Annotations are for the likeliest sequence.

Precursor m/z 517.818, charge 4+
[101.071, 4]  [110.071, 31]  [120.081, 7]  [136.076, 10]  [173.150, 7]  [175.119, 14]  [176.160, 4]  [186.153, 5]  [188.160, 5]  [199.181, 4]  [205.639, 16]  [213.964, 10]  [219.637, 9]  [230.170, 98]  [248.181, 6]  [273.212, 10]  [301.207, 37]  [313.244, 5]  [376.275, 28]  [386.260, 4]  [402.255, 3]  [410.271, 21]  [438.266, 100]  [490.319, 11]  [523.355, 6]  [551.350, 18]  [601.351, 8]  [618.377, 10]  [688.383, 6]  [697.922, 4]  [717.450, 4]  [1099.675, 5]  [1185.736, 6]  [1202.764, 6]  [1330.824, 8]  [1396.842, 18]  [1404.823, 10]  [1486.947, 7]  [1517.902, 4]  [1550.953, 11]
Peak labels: 438.266 [b2] | 230.170 [tag ion] | 301.207 [b1] | 110.071 [Imm-H] | 376.275 [y1] | 410.271 [a2] | 551.350 [b3] | 490.319 [y2] | 618.377 [y3] | 273.212 [a1] | 1404.823 [y8] | 219.637 [b2++] | 601.351 [y3-NH3] | 688.383 [int SDQK(tmt)] | 1202.764 [y6] | 523.355 [a3] | 1185.736 [y6-NH3] | 717.450 [y4] | 101.071 [Imm-Q] | 1517.902 [y9]
Leading candidate: (tmt)-AHIISDQK(tmt)VQNK(tmt) (99%)
PTMs: a TMT 6/10/11-plex tag on the N-terminus, a TMT 6/10/11-plex tag on K8 and a TMT 6/10/11-plex tag on K12 | Share of listed intensity explained: 74% | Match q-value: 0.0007 | From protein: Cullin-4B (CUL4B, Q13620) | Residues: 334-345 | Taxon: Homo sapiens | Measured neutral mass: 2067.243 Da | Stretches of unproven order: S5-D6, Q7-K8

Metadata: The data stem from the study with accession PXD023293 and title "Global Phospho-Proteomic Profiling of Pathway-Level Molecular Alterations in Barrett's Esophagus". Organism: Homo sapiens. Sample details: material: esophageal biopsy; multiplexed: Barrett's esophagus, paired adjacent normal and non-Barrett's control biopsies. enzyme=trypsin. Spectra were acquired on Q Exactive HF-X. Processing: isotope clusters collapsed and converted to charge 1; other peaks left as measured.